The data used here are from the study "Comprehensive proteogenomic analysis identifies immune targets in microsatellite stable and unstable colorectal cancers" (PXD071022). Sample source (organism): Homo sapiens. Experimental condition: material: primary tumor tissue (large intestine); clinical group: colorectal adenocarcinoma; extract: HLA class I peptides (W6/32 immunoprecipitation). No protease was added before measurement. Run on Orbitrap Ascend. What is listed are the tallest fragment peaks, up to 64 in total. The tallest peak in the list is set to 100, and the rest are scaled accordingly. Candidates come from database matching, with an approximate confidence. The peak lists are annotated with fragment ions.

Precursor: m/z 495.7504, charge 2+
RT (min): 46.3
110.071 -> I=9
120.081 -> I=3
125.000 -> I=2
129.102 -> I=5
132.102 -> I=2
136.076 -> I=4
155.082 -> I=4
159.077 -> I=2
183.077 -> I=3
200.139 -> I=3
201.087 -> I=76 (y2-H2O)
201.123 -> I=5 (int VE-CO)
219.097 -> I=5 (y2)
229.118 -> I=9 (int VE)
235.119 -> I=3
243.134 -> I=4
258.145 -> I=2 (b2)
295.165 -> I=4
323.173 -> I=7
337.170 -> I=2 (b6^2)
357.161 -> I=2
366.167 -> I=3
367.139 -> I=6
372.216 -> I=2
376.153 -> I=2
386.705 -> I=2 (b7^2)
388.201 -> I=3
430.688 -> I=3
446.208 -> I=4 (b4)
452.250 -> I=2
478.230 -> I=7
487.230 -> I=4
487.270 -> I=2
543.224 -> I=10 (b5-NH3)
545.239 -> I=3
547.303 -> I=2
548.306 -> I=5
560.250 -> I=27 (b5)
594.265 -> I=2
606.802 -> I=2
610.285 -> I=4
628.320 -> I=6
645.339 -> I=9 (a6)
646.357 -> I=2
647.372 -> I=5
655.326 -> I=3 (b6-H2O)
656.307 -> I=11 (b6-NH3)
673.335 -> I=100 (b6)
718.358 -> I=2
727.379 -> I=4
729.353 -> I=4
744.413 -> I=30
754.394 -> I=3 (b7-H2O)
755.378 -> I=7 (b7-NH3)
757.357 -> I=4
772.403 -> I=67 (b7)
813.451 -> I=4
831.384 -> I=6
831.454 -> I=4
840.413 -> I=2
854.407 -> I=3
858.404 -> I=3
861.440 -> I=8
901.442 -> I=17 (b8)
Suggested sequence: KEGMNIVEA, almost certain
Chemical formula: C41H71N11O15S | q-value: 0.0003 | From protein: Peptidyl-prolyl cis-trans isomerase A (PPIA, P62937) | Residues: 133-141 | Measured neutral mass: 989.486 Da
Likely also present: HPFPDHEL/2 at m/z 496.24, with 132.10 [y1] | 235.12 [b2] | 594.27 [b5] | 610.29 [y5] | 757.36 [y6] | 854.41 [y7]